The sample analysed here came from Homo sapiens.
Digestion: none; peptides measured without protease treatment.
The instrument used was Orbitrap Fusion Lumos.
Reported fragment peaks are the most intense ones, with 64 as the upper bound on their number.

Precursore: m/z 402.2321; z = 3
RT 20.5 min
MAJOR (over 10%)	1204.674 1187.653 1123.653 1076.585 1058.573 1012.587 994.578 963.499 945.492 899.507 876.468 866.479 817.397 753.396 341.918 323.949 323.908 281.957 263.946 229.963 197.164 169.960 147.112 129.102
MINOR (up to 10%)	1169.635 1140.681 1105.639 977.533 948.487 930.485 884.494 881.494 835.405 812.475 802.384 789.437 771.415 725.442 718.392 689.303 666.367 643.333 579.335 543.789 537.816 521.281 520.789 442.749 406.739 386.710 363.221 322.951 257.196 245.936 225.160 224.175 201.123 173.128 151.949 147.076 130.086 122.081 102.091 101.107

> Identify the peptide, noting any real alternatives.
KLSSPRGGM[Oxidation]KK 99%

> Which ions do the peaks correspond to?
147.112 -> y1; 789.437 -> y7; 876.468 -> y8; 963.499 -> y9; 1076.585 -> y10; 930.485 -> b9; 1058.573 -> b10; 129.102 -> y1-H2O; 130.086 -> y1-NH3; 257.196 -> y2-H2O; 725.442 -> y7-CH4SO; 386.710 -> y7-NH3 2+; 812.475 -> y8-CH4SO; 899.507 -> y9-CH4SO; 945.492 -> y9-H2O; 1012.587 -> y10-CH4SO; 224.175 -> b2-H2O; 225.160 -> b2-NH3; 866.479 -> b9-CH4SO; 994.578 -> b10-CH4SO; 520.789 -> b10-H2O 2+; 521.281 -> b10-NH3 2+; 101.107 -> a1; 1204.674 -> precursor; 643.333 -> internal PRGGM[Oxidation]K

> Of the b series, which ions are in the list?
b9 and b10.

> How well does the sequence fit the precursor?
Error in ppm: -1.1 (calculated m/z 402.2325).